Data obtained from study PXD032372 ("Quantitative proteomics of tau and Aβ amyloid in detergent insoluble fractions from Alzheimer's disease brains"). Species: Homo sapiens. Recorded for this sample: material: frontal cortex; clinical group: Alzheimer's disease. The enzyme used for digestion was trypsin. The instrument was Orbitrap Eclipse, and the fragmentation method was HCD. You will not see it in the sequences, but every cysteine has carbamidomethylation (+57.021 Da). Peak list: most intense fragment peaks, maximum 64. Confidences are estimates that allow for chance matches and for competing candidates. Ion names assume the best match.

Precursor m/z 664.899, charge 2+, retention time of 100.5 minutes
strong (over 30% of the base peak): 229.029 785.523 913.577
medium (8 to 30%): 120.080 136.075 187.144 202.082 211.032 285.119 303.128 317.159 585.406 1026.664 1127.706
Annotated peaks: y5 = 585.406 | y7 = 785.523 | y8 = 913.577 | y9 = 1026.664 | y10 = 1127.706 | b2 = 202.082 | b3 = 303.128 | b3-H2O = 285.119
Best match: SNTIQSIIAIIR
Assignment confidence: 90%
Lower-ranked matches: none
Elemental formula: C58H105N17O18; Calculated monoisotopic mass: 1327.7823 Da; Stretches of unproven order: S1-N2, S6-I7, I8-R12